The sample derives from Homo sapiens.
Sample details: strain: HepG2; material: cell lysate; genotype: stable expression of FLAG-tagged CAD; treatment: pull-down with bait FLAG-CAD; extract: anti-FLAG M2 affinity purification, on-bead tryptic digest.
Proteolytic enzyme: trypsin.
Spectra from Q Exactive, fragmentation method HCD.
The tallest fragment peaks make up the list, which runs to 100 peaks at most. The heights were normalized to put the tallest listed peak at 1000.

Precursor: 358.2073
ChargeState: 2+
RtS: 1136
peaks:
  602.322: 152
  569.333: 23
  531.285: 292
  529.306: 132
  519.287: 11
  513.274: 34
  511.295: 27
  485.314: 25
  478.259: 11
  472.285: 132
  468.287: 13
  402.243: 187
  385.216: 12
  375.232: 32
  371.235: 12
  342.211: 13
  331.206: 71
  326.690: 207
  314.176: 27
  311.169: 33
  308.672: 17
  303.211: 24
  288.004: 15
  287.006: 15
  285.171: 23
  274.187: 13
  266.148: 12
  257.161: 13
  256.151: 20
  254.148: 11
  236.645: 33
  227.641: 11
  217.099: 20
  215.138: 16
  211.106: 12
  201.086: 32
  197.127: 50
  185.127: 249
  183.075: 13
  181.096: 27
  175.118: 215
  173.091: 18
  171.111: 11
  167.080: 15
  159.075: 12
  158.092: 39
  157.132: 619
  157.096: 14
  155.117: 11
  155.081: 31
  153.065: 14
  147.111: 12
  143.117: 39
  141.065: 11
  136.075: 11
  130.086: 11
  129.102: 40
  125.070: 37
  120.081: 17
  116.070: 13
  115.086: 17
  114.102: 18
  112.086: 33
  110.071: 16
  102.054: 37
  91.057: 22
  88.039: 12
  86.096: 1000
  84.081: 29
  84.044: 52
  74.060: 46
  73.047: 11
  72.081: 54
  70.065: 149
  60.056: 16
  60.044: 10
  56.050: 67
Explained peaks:
ion	m/z
y1 +R	175.118
y2 +V	274.187
y3 +G	331.206
y4 +A	402.243
y5 +E	531.285
y5++	266.148
y6 +A	602.322
b2 +LA	185.127
y1-NH3	158.092
y2-NH3	257.161
y4-NH3	385.216
y5-H2O	513.274
a2	157.132
int. GV-CO	129.102
int. GV	157.096
int. AE-CO	173.091
int. AE-H2O	183.075
int. AE	201.086
imm V	72.081
imm E-H2O	84.044
imm L/I	86.096
imm E	102.054
imm R-NH3	112.086
Likeliest peptide: LAEAGVR
Posterior probability: 99%
Alternative assignments: none
Chemical formula: C30H54N10O10
Calculated mass: 714.4024 Da
Precursor error: -3.3 ppm
Intensity explained: 66%
Cleavages seen: 6 of 6
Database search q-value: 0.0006
Source protein: D-3-phosphoglycerate dehydrogenase (PHGDH, O43175)
Protein positions: 485-491
Taxon: Homo sapiens
Cleavage: one end was not made by the enzyme
Order not shown by the fragments: none